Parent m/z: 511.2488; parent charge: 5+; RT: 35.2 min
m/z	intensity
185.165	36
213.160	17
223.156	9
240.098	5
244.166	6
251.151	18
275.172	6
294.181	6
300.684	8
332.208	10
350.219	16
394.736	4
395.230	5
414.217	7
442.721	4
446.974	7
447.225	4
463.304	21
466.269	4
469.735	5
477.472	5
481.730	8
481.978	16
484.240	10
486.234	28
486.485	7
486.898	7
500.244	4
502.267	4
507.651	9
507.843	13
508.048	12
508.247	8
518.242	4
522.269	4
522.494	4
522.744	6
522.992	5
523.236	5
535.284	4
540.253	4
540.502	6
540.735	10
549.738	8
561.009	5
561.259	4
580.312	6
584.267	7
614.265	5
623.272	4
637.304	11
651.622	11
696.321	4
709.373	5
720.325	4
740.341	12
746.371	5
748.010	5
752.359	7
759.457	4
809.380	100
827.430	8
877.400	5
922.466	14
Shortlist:
1. HLVIHSDARPFNC[Carbamidomethyl]QHC[Carbamidomethyl]NATFK (very strong)
Elemental formula: C110H166N36O31S2
Precursor mass error: +4.5 ppm
Explained intensity: 30%
Bond coverage: 11 of 20
Source protein: Zinc finger and BTB domain-containing protein 41 (ZBTB41, Q5SVQ8)
Precursor neutral mass: 2551.208 Da
Peak labels: 294.181: y2; 395.230: y3; 466.269: y4; 580.312: y5; 740.341: y6; 877.400: y7; 584.267: y14+++; 651.622: y16+++; 251.151: b2; 350.219: b3; 463.304: b4; 300.684: b5++; 696.321: b17+++; 332.208: b3-H2O; 223.156: a2; 507.651: precursor-H2O^5; 507.843: precursor-NH3^5; 508.048: precursor-NH3^5 isotope; 508.247: precursor-NH3^5 2nd isotope

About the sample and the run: Species: Homo sapiens. Recorded for this sample: strain: U2OS; treatment: untreated; time: 0 h; extract: His10-SUMO-2 conjugate purification (denaturing). Proteins were proteolysed with trypsin. Method used for fragmentation: HCD.